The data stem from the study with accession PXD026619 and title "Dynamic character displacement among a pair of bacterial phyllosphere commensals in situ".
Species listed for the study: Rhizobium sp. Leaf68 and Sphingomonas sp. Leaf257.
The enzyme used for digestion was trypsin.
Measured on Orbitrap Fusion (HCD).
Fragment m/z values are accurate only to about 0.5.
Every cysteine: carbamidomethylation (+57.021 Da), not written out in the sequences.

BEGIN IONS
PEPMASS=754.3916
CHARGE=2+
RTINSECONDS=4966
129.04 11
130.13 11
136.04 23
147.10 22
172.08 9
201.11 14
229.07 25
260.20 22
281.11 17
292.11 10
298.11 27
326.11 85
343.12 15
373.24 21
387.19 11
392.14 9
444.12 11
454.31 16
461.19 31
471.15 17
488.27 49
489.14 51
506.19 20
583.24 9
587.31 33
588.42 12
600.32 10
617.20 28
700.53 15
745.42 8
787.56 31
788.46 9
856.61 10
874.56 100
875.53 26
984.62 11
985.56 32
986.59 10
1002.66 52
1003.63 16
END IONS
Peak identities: y1 +K (147.10); y2 +L (260.20); y3 +L (373.24); y4 +D (488.27); y5 +V (587.31); y6 +I (700.53); y7 +S (787.56); y8 +S (874.56); y9 +Q (1002.66); y10^2 +Y (583.24); b3 +GGG (172.08); b4 +G (229.07); b5 +N (343.12); b6 +Y (506.19); y1-18 (129.04); y1-17 (130.13); y9-17 (985.56); b5-17 (326.11); b6-17 (489.14); b7-17 (617.20); a4 (201.11); parent-18^2 (745.42); imm Y (136.04); y5+i (588.42); y7+i (788.46); y8+i (875.53); y9-17+i (986.59); y9+i (1003.63)
Putative peptide: GGGGNYQSSIVDLLK (confidence 99%)
Modified residues: none | Molecular formula: C65H106N18O23 | Theoretical neutral mass: 1506.7678 Da | Mass error: +0.5 ppm | Explained intensity: 81% | Neutral mass: 1506.769 Da | Stretches of unproven order: none